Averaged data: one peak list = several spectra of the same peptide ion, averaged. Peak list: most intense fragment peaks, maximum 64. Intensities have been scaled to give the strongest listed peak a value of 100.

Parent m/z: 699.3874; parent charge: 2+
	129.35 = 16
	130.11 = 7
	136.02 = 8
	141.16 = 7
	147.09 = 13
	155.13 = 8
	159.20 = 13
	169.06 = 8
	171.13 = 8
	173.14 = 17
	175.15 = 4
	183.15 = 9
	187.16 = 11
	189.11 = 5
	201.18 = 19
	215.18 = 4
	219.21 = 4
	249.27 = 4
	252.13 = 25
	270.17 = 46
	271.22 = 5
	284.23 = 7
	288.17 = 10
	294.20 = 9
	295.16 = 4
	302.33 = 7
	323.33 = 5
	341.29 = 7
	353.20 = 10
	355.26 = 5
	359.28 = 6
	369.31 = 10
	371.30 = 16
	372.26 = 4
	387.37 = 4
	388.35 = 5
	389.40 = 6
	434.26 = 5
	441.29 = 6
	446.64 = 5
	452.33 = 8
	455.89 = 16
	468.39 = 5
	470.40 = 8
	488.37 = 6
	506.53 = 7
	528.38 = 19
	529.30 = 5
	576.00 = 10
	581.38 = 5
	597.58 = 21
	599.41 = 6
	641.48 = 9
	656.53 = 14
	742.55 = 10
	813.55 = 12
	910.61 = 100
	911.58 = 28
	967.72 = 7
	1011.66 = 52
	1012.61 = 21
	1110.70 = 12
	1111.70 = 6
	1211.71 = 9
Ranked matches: {"VSTVTPATISFFK": "very strong, 99%"}
PTMs: none; Molecular formula: C66H104N14O19; Bond coverage: 11 of 12
Annotated peaks: y8 at 910.61 | y9 at 1011.66 | b3-H2O at 270.17 | y8 M+1 at 911.58 | y11-H2O²⁺ at 597.58 | y9 M+1 at 1012.61 | y4 at 528.38 | y8²⁺ at 455.89 | b7 at 656.53 | a2 at 159.20 | y1 at 147.09 | y10 at 1110.70 | y7 at 813.55 | b2 at 187.16 | y6 at 742.55 | b3 at 288.17 | b4-H2O at 369.31 | y11 at 1211.71 | y5 at 641.48 | y2 at 294.20 | b5-H2O at 470.40 | b2-H2O at 169.06 | y9²⁺ at 506.53 | a4 at 359.28 | y3 at 441.29 | y10 M+1 at 1111.70 | b5 at 488.37 | y4 M+1 at 529.30 | b4 at 387.37

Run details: organism=Zea mays. Fragmentation used: HCD. Fragments were measured at unit resolution, so match them within 0.5 m/z.